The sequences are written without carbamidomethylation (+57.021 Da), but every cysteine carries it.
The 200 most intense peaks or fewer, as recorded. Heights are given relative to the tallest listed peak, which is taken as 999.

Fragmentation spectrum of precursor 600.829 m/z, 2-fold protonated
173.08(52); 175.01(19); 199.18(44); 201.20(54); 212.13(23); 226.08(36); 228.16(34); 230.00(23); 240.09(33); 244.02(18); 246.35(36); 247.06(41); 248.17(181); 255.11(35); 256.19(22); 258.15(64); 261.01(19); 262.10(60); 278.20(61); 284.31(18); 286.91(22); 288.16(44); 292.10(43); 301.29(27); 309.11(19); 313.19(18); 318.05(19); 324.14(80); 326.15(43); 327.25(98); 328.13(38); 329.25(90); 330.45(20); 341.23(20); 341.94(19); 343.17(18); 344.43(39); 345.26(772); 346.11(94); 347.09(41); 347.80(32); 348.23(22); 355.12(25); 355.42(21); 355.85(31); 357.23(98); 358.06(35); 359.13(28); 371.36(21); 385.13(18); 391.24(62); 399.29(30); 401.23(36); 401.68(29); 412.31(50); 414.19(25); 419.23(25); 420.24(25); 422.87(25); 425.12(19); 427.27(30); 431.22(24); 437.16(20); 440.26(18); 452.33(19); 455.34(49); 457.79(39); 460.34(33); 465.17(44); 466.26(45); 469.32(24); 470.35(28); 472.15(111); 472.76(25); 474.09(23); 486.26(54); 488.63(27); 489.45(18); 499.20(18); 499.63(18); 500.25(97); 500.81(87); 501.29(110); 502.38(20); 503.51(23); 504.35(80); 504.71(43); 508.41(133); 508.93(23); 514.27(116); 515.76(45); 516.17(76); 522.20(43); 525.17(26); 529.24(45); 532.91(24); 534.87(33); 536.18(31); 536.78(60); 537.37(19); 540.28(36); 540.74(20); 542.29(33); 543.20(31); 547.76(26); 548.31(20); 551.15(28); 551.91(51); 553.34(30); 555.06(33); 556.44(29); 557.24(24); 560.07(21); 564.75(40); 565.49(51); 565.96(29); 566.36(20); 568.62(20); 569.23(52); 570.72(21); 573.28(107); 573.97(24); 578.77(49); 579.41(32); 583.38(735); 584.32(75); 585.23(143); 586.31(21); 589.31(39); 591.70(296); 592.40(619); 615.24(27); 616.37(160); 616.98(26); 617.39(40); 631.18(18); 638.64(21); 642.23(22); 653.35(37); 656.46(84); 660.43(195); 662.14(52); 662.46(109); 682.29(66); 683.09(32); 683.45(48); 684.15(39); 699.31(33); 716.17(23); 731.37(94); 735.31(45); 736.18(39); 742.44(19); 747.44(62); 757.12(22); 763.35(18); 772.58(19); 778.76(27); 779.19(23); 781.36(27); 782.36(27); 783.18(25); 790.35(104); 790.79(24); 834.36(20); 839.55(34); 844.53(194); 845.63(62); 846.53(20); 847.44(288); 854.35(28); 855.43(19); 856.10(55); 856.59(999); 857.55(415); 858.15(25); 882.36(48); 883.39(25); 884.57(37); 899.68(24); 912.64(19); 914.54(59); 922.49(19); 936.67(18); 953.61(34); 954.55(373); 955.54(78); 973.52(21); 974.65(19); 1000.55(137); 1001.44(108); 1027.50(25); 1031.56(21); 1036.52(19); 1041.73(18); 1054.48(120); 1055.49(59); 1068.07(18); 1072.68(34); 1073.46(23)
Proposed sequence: TVGVIDRDPTK (0.99)
PTMs: none | Elemental formula: C51H89N15O18 | Calculated monoisotopic mass: 1199.6510 Da | Intensity explained: 34% | Cleavages seen: 9 of 10 | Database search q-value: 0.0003 | Observed mass: 1199.643 Da | Stretches of unproven order: T1-V2
Fragment ions: 201.20 b2+, 248.17 y2+, 258.15 b3+, 327.25 y3-H2O+, 329.25 a4+, 345.26 y3+, 357.23 b4+, 460.34 y4+, 470.35 b5+, 500.81 y9++, 585.23 b6+, 586.31 b6+ M+1, 591.70 parent-H2O++, 616.37 y5+, 731.37 y6+, 844.53 y7+, 845.63 y7+ M+1, 856.59 b8+, 857.55 b8+ M+1, 953.61 b9+, 1000.55 y9+, 1001.44 y9+ M+1, 1054.48 b10+, 1055.49 b10+ M+1

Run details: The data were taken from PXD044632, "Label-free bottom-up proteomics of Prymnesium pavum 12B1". The specimen is from Prymnesium parvum. Experimental condition: strain: 12B1; material: lyophilized cell pellet; extract: tryptic peptides (urea/SDS lysate). Proteins were digested with trypsin. The measurements used Orbitrap Fusion as the mass spectrometer and CID for fragmentation. Fragment m/z values are accurate only to about 0.5.